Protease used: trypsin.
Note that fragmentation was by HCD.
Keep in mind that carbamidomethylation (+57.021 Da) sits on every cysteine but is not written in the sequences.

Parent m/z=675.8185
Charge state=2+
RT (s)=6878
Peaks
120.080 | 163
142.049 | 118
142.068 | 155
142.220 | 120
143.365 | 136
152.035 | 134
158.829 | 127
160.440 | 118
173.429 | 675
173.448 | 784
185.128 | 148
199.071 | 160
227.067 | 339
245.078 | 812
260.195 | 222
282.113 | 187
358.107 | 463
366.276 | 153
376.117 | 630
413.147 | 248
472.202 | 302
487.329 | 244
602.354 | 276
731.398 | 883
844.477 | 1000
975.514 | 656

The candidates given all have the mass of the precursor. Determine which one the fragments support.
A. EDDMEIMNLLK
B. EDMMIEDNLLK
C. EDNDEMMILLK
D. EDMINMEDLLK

EDMMIEDNLLK, listed as B.

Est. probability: 99%
Interpreted peaks:
227.067 → b2-H2O
245.078 → b2
260.195 → y2
358.107 → b3-H2O
376.117 → b3
472.202 → int. IEDN
487.329 → y4
602.354 → y5
731.398 → y6
844.477 → y7
975.514 → y8